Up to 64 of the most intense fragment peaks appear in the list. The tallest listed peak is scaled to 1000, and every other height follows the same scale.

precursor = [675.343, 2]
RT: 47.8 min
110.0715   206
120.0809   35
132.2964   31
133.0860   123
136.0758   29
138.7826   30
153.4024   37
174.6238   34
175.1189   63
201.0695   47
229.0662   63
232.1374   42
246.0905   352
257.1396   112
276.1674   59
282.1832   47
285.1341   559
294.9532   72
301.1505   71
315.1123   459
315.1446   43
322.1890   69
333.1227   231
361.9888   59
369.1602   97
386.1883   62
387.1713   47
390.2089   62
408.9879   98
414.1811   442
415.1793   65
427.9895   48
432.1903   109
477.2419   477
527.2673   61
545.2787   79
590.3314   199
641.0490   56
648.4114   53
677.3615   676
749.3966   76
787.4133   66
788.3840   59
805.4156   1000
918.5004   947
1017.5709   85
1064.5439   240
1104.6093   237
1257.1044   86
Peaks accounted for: [(175.1189, "y1"), (276.1674, "y2"), (390.2089, "y3"), (477.2419, "y4"), (590.3314, "y5"), (677.3615, "y6"), (805.4156, "y7"), (918.5004, "y8"), (1017.5709, "y9"), (1104.6093, "y10"), (246.0905, "b2"), (333.1227, "b3"), (432.1903, "b4"), (545.2787, "b5"), (787.4133, "y7-H2O"), (788.3840, "y7-NH3"), (229.0662, "b2-NH3"), (315.1123, "b3-H2O"), (414.1811, "b4-H2O"), (527.2673, "b5-H2O"), (301.1505, "internal-NSV")]
Best match: MNSVIQSLSNTR
Conf.: 99%
Modifications: none
Monoisotopic mass: 1348.6769 Da
Share of listed intensity explained: 70%
Source protein: Ubiquitin carboxyl-terminal hydrolase 19 (USP19, O94966)
Position in protein: 508-519

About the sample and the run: The sample analysed here came from Homo sapiens. Frag. method: HCD.